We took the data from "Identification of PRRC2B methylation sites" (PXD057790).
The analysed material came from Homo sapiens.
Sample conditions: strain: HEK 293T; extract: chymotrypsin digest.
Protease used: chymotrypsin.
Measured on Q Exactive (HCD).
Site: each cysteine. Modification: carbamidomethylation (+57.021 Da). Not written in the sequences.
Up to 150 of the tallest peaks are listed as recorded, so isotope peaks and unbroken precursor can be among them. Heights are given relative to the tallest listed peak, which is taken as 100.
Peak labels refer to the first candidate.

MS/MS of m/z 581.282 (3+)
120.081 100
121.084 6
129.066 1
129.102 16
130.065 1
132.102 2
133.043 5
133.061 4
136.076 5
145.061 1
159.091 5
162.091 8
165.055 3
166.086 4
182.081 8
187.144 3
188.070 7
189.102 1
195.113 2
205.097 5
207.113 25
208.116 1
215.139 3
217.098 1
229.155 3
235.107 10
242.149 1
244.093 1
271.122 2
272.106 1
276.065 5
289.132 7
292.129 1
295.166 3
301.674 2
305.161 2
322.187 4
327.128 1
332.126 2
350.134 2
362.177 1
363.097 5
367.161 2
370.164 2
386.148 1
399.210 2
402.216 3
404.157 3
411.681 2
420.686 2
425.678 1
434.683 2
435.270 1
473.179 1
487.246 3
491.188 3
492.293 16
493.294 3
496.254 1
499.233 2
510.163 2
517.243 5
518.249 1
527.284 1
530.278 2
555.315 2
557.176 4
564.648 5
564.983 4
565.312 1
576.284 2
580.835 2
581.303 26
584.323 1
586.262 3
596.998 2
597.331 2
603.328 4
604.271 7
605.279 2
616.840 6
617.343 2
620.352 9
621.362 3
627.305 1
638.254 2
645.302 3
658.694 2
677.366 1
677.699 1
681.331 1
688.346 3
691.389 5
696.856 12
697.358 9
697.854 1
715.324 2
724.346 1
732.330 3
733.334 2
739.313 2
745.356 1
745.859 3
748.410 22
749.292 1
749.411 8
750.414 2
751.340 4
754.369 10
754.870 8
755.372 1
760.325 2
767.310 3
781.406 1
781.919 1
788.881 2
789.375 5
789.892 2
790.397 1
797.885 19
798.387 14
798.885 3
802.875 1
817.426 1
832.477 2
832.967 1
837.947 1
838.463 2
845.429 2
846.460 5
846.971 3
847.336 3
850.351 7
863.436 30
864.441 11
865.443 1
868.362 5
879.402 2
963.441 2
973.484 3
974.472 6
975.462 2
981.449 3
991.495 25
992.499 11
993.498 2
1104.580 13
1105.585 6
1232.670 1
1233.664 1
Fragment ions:
166.086  y(1) +F
322.187  y(2) +R
435.270  y(3) +I
492.293  y(4) +G
620.352  y(5) +Q
691.389  y(6) +A
748.410  y(7) +G
863.436  y(8) +N(+0.98)
991.495  y(9) +Q
496.254  y(9)++
1104.580  y(10) +I
1232.670  y(11) +K
616.840  y(11)++
696.856  y(12)++ +C
754.369  y(13)++ +D
797.885  y(14)++ +S
235.107  b(2) +FS
350.134  b(3) +D
510.163  b(4) +C
638.254  b(5) +K
751.340  b(6) +I
879.402  b(7) +Q
788.881  b(14)++
305.161  y(2)-NH3
603.328  y(5)-NH3
974.472  y(9)-NH3
688.346  y(12)-NH3++
745.859  y(13)-NH3++
789.375  y(14)-NH3++
217.098  b(2)-H2O
332.126  b(3)-H2O
207.113  a(2)
129.066  internal GA
242.149  internal IQ
244.093  internal QN(+0.98)
276.065  internal DC
289.132  internal CK
363.097  internal SDC
402.216  internal CKI
404.157  internal DCK
491.188  internal SDCK
517.243  internal DCKI
530.278  internal CKIQ
120.081  imm(F)
133.043  imm(C(cam))
121.084  imm(F) M+1
208.116  a(2) M+1
493.294  y(4) M+1
518.249  internal DCKI M+1
617.343  y(11)++ M+1
697.358  y(12)++ M+1
697.854  y(12)++ M+2
749.411  y(7) M+1
750.414  y(7) M+2
754.870  y(13)++ M+1
755.372  y(13)++ M+2
798.387  y(14)++ M+1
798.885  y(14)++ M+2
864.441  y(8) M+1
865.443  y(8) M+2
992.499  y(9) M+1
993.498  y(9) M+2
1105.585  y(10) M+1
1233.664  y(11) M+1
Sequence: FSDCKIQN(+0.98)GAQGIRF
Conf.: very high, 99%
Alternative assignments: none close
Modified residues: deamidation on N8 | Molecular formula: C75H116N22O24S | Backbone bonds with an ion: 14 of 14 | Source protein: Heterogeneous nuclear ribonucleoprotein H (HNRNPH1, P31943) | Neutral mass: 1740.824 Da | Residues the ladder does not order: none